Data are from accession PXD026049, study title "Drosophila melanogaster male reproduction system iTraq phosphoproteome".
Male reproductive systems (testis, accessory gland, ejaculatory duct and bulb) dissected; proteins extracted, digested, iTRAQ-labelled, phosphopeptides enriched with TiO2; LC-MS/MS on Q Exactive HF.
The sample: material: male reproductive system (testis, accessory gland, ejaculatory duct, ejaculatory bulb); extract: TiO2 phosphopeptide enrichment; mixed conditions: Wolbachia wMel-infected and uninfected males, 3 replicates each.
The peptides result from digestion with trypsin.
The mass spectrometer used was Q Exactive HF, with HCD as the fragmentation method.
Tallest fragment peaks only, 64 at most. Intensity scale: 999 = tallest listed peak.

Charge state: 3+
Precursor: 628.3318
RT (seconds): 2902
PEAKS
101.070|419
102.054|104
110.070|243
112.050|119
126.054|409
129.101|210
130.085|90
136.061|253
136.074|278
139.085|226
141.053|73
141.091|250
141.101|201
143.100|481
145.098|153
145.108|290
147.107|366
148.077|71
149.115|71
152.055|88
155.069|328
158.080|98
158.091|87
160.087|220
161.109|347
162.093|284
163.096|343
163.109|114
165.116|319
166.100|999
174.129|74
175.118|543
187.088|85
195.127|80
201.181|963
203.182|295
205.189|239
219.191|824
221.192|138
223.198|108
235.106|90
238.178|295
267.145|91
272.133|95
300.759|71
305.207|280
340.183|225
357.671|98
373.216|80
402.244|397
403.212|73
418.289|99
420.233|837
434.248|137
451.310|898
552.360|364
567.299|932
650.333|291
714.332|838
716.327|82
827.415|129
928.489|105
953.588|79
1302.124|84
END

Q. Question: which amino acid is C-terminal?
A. K (lysine).

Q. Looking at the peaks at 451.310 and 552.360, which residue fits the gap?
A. Gap: 101.050 | Match: threonine (T) | Residue mass: 101.048

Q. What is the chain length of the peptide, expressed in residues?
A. Peptide length = 11 residues.

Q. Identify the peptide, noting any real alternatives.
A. (+304.21)-DFM(+15.99)IQGGDFTK(+304.21) [0.99]

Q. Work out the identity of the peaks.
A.
101.070: Imm-Q
305.207: whole tag
420.233: b1
451.310: y1
552.360: y2
567.299: b2
650.333: b3-CH4SO
714.332: b3
827.415: b4
928.489: y6

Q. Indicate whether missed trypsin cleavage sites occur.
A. Missed cleavages: none.

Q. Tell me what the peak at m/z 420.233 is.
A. The peak at m/z 420.233 comes from b1, that is, the first residue (D), charge 1+.

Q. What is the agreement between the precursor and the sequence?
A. The expected m/z is 628.3325, making the error -1.1 ppm.